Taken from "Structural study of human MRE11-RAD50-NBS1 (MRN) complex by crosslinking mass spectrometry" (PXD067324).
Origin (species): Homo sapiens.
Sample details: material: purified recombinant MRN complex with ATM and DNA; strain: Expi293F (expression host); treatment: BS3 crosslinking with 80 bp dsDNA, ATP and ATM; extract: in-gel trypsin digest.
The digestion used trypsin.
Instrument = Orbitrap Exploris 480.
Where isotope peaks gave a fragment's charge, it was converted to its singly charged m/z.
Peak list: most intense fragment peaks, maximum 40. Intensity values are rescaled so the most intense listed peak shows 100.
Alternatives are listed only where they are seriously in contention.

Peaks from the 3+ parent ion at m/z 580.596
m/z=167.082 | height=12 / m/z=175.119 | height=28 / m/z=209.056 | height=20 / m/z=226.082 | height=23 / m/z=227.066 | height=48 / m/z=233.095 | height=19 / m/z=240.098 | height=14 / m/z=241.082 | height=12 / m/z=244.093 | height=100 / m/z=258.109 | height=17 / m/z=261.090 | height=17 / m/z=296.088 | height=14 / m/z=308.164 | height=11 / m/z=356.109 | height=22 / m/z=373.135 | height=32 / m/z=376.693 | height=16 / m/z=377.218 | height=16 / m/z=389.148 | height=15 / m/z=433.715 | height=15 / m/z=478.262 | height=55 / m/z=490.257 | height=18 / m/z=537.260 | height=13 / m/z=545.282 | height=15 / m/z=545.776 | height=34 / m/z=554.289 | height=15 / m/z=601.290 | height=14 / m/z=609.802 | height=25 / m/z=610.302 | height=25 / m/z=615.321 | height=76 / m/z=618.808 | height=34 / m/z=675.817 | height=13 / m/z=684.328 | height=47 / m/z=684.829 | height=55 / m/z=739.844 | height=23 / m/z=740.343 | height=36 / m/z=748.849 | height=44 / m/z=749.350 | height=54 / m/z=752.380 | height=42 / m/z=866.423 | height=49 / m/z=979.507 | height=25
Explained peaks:
175.119 y1+ +R
377.218 y3+ +TT
478.262 y4+ +T
615.321 y5+ +H
308.164 y5++
752.380 y6+ +H
376.693 y6++
866.423 y7+ +N
433.715 y7++
979.507 y8+ +L
490.257 y8++
554.289 y9++ +Q
618.808 y10++ +E
684.328 y11++ +M
748.849 y12++ +E
244.093 b2+ +DQ
373.135 b3+ +E
545.282 y9-H2O++
545.776 y9-NH3++
609.802 y10-H2O++
675.817 y11-NH3++
739.844 y12-H2O++
740.343 y12-NH3++
226.082 b2-H2O+
227.066 b2-NH3+
356.109 b3-NH3+
233.095 int EM-CO
240.098 int QE-H2O
258.109 int QE
261.090 int EM
389.148 int QEM
610.302 y10-H2O++ 13C
684.829 y11++ 13C
749.350 y12++ 13C
Plausible peptides:
* DQEMEQLNHHTTTR, 99%
Chemical formula: C69H110N24O27S; Calculated mass: 1738.7693 Da; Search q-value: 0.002; Protein: DNA repair protein RAD50 (RAD50, Q92878); Protein positions: 522-535; Taxon: Homo sapiens; Specificity: one end was not made by the enzyme; Residues whose order the peaks leave open: D1-Q2